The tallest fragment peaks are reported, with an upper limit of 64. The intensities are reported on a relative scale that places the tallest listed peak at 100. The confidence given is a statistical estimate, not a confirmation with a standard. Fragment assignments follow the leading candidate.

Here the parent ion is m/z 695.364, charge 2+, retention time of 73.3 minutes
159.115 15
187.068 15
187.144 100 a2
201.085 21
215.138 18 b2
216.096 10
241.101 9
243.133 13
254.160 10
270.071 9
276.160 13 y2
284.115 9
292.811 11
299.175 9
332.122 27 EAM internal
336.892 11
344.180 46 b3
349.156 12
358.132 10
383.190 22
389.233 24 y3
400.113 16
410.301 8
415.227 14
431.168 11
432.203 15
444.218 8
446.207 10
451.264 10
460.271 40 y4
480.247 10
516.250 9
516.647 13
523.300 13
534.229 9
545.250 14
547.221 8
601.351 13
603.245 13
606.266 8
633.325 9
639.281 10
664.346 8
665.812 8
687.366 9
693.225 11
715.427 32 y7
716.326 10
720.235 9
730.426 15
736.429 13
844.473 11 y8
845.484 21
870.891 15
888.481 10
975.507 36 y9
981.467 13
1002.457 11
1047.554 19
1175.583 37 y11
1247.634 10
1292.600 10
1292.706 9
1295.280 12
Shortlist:
1) TLEAMEAALALEK | 99%
Modifications: none | Chemical formula: C60H104N14O21S | Monoisotopic mass: 1388.7221 Da | Backbone bonds with an ion: 8 of 12 | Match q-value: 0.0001 | Neutral mass: 1388.713 Da | Stretches of unproven order: T1-L2, A7-L9, E12-K13

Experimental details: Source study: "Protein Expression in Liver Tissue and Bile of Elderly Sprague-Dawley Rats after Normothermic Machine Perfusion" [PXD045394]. The sample under study is from Rattus norvegicus. Sample details: strain: Sprague-Dawley; material: liver tissue. Protein digestion was performed with trypsin. The mass spectrometer was impact II.